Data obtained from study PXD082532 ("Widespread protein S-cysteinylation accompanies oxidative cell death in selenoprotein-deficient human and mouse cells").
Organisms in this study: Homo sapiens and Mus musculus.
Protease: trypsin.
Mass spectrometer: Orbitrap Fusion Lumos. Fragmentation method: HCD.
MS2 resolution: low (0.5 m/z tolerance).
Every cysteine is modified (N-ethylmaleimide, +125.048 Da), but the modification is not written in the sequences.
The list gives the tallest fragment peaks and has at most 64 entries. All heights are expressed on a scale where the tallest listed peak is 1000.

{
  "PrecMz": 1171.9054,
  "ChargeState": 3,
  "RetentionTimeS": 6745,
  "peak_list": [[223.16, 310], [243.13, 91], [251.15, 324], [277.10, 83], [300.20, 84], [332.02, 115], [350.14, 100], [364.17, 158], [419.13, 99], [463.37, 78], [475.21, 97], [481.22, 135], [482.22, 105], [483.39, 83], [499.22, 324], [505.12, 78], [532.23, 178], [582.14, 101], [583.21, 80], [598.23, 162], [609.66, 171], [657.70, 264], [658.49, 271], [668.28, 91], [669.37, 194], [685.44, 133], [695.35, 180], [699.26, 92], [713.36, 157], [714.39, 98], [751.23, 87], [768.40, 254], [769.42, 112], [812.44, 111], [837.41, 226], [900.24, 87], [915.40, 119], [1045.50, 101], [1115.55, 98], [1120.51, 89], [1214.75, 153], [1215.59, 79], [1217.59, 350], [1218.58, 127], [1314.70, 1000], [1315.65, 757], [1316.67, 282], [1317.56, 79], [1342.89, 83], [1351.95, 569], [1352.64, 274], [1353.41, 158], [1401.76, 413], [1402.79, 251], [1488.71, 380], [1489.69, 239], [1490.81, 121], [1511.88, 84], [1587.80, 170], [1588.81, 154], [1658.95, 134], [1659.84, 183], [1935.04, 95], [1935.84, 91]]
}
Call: SYIEGYVPSQADVAVFEAVSSPPPADLCHALR
Posterior probability: 90%
Lower-ranked matches: -
Modifications: only the fixed ones; Formula: C158H237N39O50S; Precursor mass error: +0.6 ppm; Intensity explained: 61%; Backbone bonds with an ion: 15 of 31; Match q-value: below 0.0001; Order not shown by the fragments: S1-Y2, E4-Y6, P8-S9, Q10-A11, D12-V15, F16-E17, P24-D26, L27-R32
Fragment ions: y11 1314.70; y11 13C 1315.65; y25 2+ 1351.95; y12 1401.76; y13 1488.71; y10 1217.59; b2 251.15; b9 2+ 499.22; a2 223.16; y12 13C 1402.79; y13 13C 1489.69; y6 837.41; b6-H2O 695.35; b5-H2O 532.23; y14 1587.80; b11 2+ 598.23; b3 364.17; b6 713.36; y14 13C 1588.81; y15 1658.95; y10 13C 1218.58; b7 812.44; y6 2+ 419.13; b4-H2O 475.21; y17 1935.04; y17 13C 1935.84; y9 1120.51; y25-H2O 2+ 1342.89